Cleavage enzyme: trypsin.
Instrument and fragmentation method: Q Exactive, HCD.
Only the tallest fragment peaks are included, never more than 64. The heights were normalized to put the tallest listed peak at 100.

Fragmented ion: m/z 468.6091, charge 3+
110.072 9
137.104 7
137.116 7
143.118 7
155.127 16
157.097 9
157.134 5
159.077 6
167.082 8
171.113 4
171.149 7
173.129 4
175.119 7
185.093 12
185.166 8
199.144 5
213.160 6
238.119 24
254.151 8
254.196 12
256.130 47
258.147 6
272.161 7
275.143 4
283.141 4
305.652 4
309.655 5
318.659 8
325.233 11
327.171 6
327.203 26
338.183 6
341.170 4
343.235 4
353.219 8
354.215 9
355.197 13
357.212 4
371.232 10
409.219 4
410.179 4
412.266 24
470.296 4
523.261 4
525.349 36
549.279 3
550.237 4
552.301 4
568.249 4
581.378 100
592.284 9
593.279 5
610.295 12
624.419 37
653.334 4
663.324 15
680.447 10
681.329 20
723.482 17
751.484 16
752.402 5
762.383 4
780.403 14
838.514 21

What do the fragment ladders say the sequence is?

The precursor at m/z 468.6091, charge 3+, has a neutral mass of 1402.805 Da.

Start at 19.018 (water plus a proton) and follow the y series from the C-terminus:
y1 155.127: +136.109 = K(+8.01)
y2 254.196: +99.069 = V
y3 325.233: +71.037 = A
y4 412.266: +87.033 = S
y5 525.349: +113.083 = L/I
y6 624.419: +99.070 = V
y7 723.482: +99.063 = V
MH+ - last y ion: 680.33 = an unread stretch

b series from the N-terminal end, starting value H+ (1.007):
b? 338.183: +337.176 = an unread stretch
b? 409.219: +71.036 = A
b? 523.261: +114.042 = N
b? 610.295: +87.034 = S
b? 681.329: +71.034 = A
b? 780.403: +99.074 = V

From these steps alone: {337.176}ANSAVVLSAVK(+8). Each L may be isoleucine.

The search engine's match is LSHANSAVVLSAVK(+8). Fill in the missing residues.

- LSH: calculated 337.175, observed 337.176
The peptide's calculated mass is 1402.802 Da.

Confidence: 99%
Explained peaks: 110.072 imm. H, 137.116 y1-H2O, 155.127 y1, 173.129 a2, 254.151 int LSA-H2O, 254.196 y2, 258.147 int SAV, 272.161 int LSA, 305.652 b6^2+, 325.233 y3, 338.183 b3, 341.170 b7^2+, 357.212 int SAVV, 371.232 int VLSA, 409.219 b4, 410.179 int SHAN, 412.266 y4, 523.261 b5, 525.349 y5, 592.284 b6-H2O, 610.295 b6, 624.419 y6, 653.334 a7, 663.324 b7-H2O, 681.329 b7, 723.482 y7, 752.402 a8, 762.383 b8-H2O, 780.403 b8